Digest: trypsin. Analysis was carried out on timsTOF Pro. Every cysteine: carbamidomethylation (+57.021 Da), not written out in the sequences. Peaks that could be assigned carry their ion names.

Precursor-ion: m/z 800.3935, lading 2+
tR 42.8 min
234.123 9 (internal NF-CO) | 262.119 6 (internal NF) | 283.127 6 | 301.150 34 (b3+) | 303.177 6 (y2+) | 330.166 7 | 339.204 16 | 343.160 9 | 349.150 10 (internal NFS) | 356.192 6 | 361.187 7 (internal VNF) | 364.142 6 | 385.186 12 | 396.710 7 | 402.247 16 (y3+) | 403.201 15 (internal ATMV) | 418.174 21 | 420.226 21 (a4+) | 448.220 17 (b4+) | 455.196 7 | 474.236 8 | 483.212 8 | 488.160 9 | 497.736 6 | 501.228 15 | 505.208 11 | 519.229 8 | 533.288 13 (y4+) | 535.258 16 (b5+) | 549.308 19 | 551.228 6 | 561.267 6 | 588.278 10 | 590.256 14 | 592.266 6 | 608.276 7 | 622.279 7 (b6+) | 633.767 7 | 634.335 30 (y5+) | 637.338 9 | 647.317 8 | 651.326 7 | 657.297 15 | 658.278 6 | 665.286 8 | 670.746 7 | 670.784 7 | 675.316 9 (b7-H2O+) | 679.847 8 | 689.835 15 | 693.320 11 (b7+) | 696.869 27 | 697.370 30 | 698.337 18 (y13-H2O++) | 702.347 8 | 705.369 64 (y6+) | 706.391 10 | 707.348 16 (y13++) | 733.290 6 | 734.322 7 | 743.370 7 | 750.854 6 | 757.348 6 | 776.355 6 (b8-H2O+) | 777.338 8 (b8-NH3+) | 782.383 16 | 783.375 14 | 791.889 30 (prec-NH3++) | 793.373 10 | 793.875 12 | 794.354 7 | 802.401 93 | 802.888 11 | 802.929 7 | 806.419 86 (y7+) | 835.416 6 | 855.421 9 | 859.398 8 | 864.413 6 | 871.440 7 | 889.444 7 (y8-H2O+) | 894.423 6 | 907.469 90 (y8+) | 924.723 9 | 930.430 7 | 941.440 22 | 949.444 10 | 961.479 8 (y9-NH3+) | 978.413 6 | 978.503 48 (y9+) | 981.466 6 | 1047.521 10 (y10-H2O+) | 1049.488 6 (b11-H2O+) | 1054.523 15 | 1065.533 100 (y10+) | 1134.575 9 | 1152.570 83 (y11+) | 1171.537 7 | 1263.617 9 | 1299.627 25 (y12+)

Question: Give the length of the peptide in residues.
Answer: The peptide has 15 residues.

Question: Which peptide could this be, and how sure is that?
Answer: SVNFSSATTATMVQR
Est. probability: 0.99

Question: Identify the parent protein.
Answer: AAA+ ATPase domain-containing protein (EDS130_LOCUS8074, A0A813XL64, Adineta ricciae), residues 2596 to 2610 (other genes whose proteins hold it: 6).

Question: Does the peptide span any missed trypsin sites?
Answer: None were missed.

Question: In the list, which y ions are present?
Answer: y2, y3, y4, y5, y6, y7, y8, y9, y10, y11, y12 and y13.

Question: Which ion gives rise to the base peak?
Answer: The ion y10+ gives the peak at m/z 1065.533; it corresponds to the last 10 residues (SATTATMVQR), charge 1+.